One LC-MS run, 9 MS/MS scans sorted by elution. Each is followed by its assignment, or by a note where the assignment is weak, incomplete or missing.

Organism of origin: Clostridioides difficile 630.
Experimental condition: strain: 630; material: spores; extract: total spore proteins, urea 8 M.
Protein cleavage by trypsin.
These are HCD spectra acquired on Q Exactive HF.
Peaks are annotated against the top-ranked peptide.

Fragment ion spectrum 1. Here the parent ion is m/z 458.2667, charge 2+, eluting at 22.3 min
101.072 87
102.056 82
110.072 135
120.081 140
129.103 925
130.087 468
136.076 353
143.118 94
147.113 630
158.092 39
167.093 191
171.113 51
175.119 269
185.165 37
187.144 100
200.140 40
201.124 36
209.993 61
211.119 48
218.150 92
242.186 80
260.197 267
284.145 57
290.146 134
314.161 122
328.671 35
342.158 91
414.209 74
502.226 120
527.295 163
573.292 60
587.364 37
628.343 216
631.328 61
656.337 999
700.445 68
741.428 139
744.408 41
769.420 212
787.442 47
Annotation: 147.113 (y1 +K); 260.197 (y2 +L); 414.209 (b3 +ARE(+57.02)); 527.295 (b4 +L); 656.337 (b5 +E); 328.671 (b5++); 769.420 (b6 +L); 129.103 (y1-H2O); 130.087 (y1-NH3); 242.186 (y2-H2O); 211.119 (b2-NH3); 628.343 (a5); 741.428 (a6); 102.056 (imm. E)
Best match: ARE(+57.02)LELK [0.40]; or (+57.02)-ARELELK [0.05]; or something unlisted [0.55]
Localization is not certain.

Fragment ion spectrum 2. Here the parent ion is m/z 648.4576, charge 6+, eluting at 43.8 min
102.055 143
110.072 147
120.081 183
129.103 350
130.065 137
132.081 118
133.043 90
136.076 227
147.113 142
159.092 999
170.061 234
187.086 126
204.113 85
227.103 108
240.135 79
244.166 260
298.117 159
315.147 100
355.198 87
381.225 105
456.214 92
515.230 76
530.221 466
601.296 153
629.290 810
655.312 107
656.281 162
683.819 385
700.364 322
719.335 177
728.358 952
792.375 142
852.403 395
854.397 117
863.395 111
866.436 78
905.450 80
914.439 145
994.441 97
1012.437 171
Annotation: 147.113 (y1 +K); 244.166 (y2 +P); 381.225 (y3 +H); 656.281 (y5 +C(+57.02)D); 852.403 (y7 +PV); 1012.437 (y8 +C(+57.02)); 683.819 (y11++ +PEK); 456.214 (y11+++); 719.335 (y12++ +A); 530.221 (b4); 629.290 (b5 +V); 315.147 (b5++); 728.358 (b6 +V); 914.439 (b7 +W); 129.103 (y1-H2O); 601.296 (a5); 700.364 (a6); 227.103 (int(PE)); 355.198 (int(PEK)); 515.230 (int(PEKC(+57.02))); 102.055 (imm. E); 110.072 (imm. H); 133.043 (imm. C(cam)); 136.076 (imm. Y); 159.092 (imm. W)
Best match: RDEEVVWQC(+57.02)QNC(+57.02)GHVYVGTEAPEKC(+57.02)PVC(+57.02)DHPK as its M+2 isotope [0.85]; or something unlisted [0.15]
Explained intensity: 79% | Bonds covered: 12 of 31 | From protein: Rubrerythrin (rbr, Q18A24) | Location: 137-168 | Species: Clostridioides difficile

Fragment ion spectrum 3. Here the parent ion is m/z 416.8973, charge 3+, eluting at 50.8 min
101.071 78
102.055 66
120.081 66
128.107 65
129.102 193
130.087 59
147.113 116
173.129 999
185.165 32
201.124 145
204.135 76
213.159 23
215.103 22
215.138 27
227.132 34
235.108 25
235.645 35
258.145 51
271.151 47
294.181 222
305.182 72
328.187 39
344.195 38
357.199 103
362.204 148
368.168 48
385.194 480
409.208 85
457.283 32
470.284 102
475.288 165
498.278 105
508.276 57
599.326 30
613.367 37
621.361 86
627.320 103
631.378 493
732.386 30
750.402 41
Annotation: 147.113 (y1 +K); 294.181 (y2 +F); 409.208 (y3 +D); 508.276 (y4 +V); 621.361 (y5 +L); 750.402 (y6 +E); 271.151 (b2 +RN); 385.194 (b3 +N); 498.278 (b4 +I); 627.320 (b5 +E); 129.102 (y1-H2O); 130.087 (y1-NH3); 732.386 (y6-H2O); 368.168 (b3-NH3); 357.199 (a3); 470.284 (a4); 599.326 (a5); 328.187 (int(LVD)); 102.055 (imm. E); 120.081 (imm. F)
Best match: RNNIELVDFK as its M+1 isotope [0.99]
Explained intensity: 44% | Bonds covered: 8 of 9 | From protein: Cellobiose-phosphate degrading protein (CD630_30880, Q184S6) | Location: 238-247 | Species: Clostridioides difficile

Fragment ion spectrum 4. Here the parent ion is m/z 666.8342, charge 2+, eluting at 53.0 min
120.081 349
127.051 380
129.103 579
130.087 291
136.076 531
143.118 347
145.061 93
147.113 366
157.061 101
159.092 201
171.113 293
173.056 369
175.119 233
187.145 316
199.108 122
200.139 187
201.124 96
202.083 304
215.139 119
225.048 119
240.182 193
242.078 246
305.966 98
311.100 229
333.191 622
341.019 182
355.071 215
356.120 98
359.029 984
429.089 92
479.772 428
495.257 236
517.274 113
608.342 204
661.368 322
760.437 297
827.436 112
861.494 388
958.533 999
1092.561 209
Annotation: 147.113 (y1 +K); 333.191 (y2 +W); 661.368 (y5 +NTI); 760.437 (y6 +V); 958.533 (y8 +PT); 479.772 (y8++); 173.056 (b2 +GD); 129.103 (y1-H2O); 130.087 (y1-NH3); 242.078 (b3-H2O); 356.120 (b4-H2O); 145.061 (a2); 171.113 (int(PT-CO)); 187.145 (int(TI-CO)); 199.108 (int(PT)); 201.124 (int(TV)); 202.083 (int(SN)); 215.139 (int(TI)); 159.092 (imm. W)
Best match: GDSNPTVNTIWK as its M+1 isotope [0.99]
Explained intensity: 53% | Bonds covered: 6 of 11 | From protein: Transcriptional regulator, RmlC-type (CD630_16640, Q186M1) | Location: 42-53 | Species: Clostridioides difficile

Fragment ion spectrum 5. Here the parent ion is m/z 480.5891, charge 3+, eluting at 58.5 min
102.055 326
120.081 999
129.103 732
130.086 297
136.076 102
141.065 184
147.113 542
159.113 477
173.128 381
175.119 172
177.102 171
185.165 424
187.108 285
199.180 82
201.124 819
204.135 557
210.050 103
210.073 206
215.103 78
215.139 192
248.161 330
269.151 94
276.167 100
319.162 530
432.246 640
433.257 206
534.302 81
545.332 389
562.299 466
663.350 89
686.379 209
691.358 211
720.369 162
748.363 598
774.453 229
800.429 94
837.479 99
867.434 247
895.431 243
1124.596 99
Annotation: 147.113 (y1 +K); 204.135 (y2 +G); 319.162 (y3 +N(+0.98)); 432.246 (y4 +I); 545.332 (y5 +I); 433.257 (b3 +RYL); 562.299 (b4 +E); 748.363 (b6 +EG); 895.431 (b7 +F); 129.103 (y1-H2O); 130.086 (y1-NH3); 187.108 (y2-NH3); 534.302 (a4); 720.369 (a6); 867.434 (a7); 102.055 (imm. E); 120.081 (imm. F); 136.076 (imm. Y)
Best match: RYLEEGFIIN(+0.98)GK [0.99]
Explained intensity: 60% | Bonds covered: 8 of 11 | From protein: 2-dehydropantoate 2-reductase (CD630_01880, Q18CT0) | Location: 46-57 | Species: Clostridioides difficile

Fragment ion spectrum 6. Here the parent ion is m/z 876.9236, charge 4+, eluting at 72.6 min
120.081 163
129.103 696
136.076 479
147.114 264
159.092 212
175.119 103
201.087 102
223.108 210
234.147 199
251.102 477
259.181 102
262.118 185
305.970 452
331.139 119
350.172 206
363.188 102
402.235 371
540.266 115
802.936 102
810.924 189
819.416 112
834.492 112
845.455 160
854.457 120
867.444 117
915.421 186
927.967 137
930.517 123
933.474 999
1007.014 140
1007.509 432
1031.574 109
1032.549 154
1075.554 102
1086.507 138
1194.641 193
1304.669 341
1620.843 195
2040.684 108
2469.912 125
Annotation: 147.114 (y1 +K); 930.517 (y8); 1031.574 (y9 +T); 1194.641 (y10 +Y); 1620.843 (y14); 810.924 (y14++); 854.457 (y15++ +S); 927.967 (y16++ +F); 1007.014 (y18++ +GT); 1086.507 (b30+++); 129.103 (y1-H2O); 845.455 (y15-H2O++); 915.421 (b8-H2O); 120.081 (imm. F); 136.076 (imm. Y); 1007.509 (y18++ isotope)
Best match: KVNNYEQGPNTGGMGTFSPSEIYTEELANKVK as its M+2 isotope [0.30]; or KVNNYEQGPN(+0.98)TGGMGTFSPSEIYTEELANKVK as its M+1 isotope [0.25]; or KVNN(+0.98)YEQGPNTGGMGTFSPSEIYTEELANKVK as its M+1 isotope [0.15]; or KVN(+0.98)NYEQGPNTGGMGTFSPSEIYTEELANKVK as its M+1 isotope [0.15]; or something unlisted [0.15]
A deamidated peptide is hard to tell from a heavier isotope of the unmodified one.
From protein: Phosphoribosylamine--glycine ligase (purD, Q18CW4) | Location: 215-246 | Species: Clostridioides difficile

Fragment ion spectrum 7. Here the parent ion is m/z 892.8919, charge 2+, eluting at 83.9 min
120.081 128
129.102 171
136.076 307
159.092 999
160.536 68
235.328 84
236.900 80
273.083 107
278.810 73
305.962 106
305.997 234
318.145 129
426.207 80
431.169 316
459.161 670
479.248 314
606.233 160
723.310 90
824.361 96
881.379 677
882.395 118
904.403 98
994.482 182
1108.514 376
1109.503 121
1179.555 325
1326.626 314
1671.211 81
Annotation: 479.248 (y5); 723.310 (y7 +ED); 824.361 (y8 +T); 881.379 (y9 +G); 994.482 (y10 +L); 1108.514 (y11 +N); 1179.555 (y12 +A); 1326.626 (y13 +F); 273.083 (b3 +(+43.01)-GGD); 459.161 (b4 +W); 606.233 (b5 +F); 904.403 (b8 +ANL); 129.102 (y1-H2O); 431.169 (a4); 120.081 (imm. F); 159.092 (imm. W)
Best match: (+43.01)-GGDWFANLGTEDSSGTK [0.85]; or something unlisted [0.15]
Explained intensity: 77% | Bonds covered: 9 of 16 | From protein: Iron-only hydrogenase,electron-transferring subunit HymB-like (CD630_34060, Q180Q4) | Location: 368-384 | Species: Clostridioides difficile

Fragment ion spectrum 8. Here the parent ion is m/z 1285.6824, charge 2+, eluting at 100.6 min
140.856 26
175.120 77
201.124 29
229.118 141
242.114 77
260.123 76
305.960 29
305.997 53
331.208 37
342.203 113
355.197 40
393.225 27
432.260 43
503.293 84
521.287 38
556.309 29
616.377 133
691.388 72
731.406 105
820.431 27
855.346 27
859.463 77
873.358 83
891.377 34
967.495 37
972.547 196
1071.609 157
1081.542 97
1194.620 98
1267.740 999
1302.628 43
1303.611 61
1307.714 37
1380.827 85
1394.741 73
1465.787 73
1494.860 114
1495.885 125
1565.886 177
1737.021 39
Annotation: 175.120 (y1 +R); 331.208 (y3 +GV); 432.260 (y4 +T); 503.293 (y5 +A); 616.377 (y6 +I); 731.406 (y7 +D); 859.463 (y8 +Q); 972.547 (y9 +L); 1071.609 (y10 +V); 1267.740 (y12 +PV); 1380.827 (y13 +I); 1494.860 (y14 +N); 1565.886 (y15 +A); 260.123 (b3 +SAT); 891.377 (b10); 1302.628 (b14); 242.114 (b3-H2O); 355.197 (b4-H2O); 873.358 (b10-H2O); 201.124 (int(ID-CO)); 229.118 (int(ID))
Best match: SATIDSGDSGIANIPVVLQDIATGVR as its M+1 isotope [0.99]
Explained intensity: 72% | Bonds covered: 15 of 25

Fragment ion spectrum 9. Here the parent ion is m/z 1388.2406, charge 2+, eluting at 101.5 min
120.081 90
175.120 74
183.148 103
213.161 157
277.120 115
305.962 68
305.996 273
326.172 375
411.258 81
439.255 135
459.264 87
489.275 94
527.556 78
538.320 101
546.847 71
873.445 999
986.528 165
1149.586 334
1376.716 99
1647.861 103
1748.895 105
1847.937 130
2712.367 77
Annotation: 175.120 (y1 +R); 459.264 (y4 +GLN); 873.445 (y8); 986.528 (y9 +L); 1149.586 (y10 +Y); 1376.716 (y12 +NI); 1647.861 (y15 +GN(+0.98)V); 1748.895 (y16 +T); 1847.937 (y17 +V); 213.161 (b2 +IV); 489.275 (b4 +FE); 277.120 (int(FE)); 326.172 (int(PID)); 439.255 (int(PIDI)); 120.081 (imm. F)
Best match: IVFEPIDIVTGN(+0.98)VNIYLPTSEGLNR as its M+1 isotope [0.85]; or something unlisted [0.15]
Explained intensity: 78% | Bonds covered: 11 of 24 | From protein: Subtilisin-like serine germination related protease (cspBA, Q185B9) | Location: 361-385 | Species: Clostridioides difficile